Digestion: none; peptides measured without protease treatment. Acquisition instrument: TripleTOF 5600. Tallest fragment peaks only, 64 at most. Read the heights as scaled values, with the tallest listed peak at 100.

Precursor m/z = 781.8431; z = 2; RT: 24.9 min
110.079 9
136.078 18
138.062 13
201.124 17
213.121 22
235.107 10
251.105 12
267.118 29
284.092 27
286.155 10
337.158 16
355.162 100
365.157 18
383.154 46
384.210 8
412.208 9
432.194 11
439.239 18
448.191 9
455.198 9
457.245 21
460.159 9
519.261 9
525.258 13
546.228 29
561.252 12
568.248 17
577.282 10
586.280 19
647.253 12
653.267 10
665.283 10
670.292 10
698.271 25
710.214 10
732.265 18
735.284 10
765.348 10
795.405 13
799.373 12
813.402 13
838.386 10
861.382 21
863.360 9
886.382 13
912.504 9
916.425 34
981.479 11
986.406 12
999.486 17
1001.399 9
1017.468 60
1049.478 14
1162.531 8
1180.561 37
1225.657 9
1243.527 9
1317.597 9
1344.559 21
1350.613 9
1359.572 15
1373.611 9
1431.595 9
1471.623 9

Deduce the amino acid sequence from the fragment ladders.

Since the precursor at m/z 781.8431 has charge 2+, its neutral mass is 1561.672 Da.

y ladder, starting at 19.018 for water plus a proton, read from the C-terminus:
y 457.245: +438.227 = residues left unassigned
y 586.280: +129.035 = E
y 813.402: +227.122 = a gap that fits A + R, or L/I + N, or Q + V (order open)
y 916.425: +103.023 = C
y 1017.468: +101.043 = T
From the end of the y ladder to the whole peptide (MH+): 545.21 = residues left unassigned

b series, read from the N-terminus, starting from a proton (1.007):
b 284.092: +283.085 = residues left unassigned
b 383.154: +99.062 = V
b 546.228: +163.074 = Y
b 1243.527: +697.299 = residues left unassigned
b 1344.559: +101.032 = T
b 1431.595: +87.036 = S
Remaining mass between the last b ion and MH+ - H2O: 113.07 = L/I

From b 1243.527, y 457.245 and the neutral mass: 137.09 = H

Reading, N- to C-terminus: [gap 283.085]VYTC[gap 227.122]EHTSL (unresolved stretches are given as masses). L is written for L/I.

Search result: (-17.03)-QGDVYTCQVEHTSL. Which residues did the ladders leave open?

(-17.03)-QGD weighs 283.080, for the gap of 283.085.
QV weighs 227.127, for the gap of 227.122.
Calculated mass 1561.672 Da; observed 1561.672 Da.

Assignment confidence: high
Fragment assignments: 136.078 (immonium Y); 201.124 (y2-H2O+); 284.092 (b3+); 355.162 (a4+); 383.154 (b4+); 432.194 (internal TCQV); 439.239 (y4-H2O+); 457.245 (y4+); 546.228 (b5+); 586.280 (y5+); 732.265 (b7-H2O+); 795.405 (y7-H2O+); 813.402 (y7+); 916.425 (y8+); 1017.468 (y9+); 1162.531 (y10-H2O+); 1180.561 (y10+); 1243.527 (b11+); 1344.559 (b12+); 1431.595 (b13+)